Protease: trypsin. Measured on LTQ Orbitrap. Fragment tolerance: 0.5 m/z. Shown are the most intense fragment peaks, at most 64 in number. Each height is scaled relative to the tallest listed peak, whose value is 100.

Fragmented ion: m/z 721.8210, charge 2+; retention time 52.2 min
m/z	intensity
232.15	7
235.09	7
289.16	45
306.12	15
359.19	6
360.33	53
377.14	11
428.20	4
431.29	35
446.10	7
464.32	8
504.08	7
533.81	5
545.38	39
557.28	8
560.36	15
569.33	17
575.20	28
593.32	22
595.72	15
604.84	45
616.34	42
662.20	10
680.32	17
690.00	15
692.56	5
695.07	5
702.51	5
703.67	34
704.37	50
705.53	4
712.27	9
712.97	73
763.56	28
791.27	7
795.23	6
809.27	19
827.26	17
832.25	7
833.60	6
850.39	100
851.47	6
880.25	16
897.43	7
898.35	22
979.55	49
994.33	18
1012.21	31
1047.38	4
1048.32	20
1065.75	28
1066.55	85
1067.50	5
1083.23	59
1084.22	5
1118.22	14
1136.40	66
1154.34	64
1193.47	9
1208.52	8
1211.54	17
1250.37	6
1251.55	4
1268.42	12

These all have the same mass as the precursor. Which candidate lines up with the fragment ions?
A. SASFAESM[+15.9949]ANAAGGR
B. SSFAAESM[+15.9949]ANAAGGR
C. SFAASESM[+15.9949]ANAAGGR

C

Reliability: confident
Peak annotations:
232.15,y2
235.09,b2
289.16,y3
306.12,b3
359.19,b4-H2O
360.33,y4
377.14,b4
431.29,y5
446.10,b5-H2O
464.32,b5
533.81,y11²⁺
545.38,y6
560.36,y12-H2O²⁺
569.33,y12²⁺
575.20,b6-H2O
593.32,b6
604.84,y13²⁺
616.34,y7
662.20,b7-H2O
680.32,b7
712.97,p-H2O²⁺
763.56,y8
809.27,b8-H2O
827.26,b8
850.39,y9
851.47,y9 isotope
880.25,b9-H2O
898.35,b9
979.55,y10
994.33,b10-H2O
1012.21,b10
1066.55,y11
1067.50,y11 isotope
1083.23,b11
1084.22,b11 isotope
1136.40,b12-H2O
1154.34,b12
1193.47,b13-H2O
1208.52,y13
1211.54,b13
1250.37,b14-H2O
1268.42,b14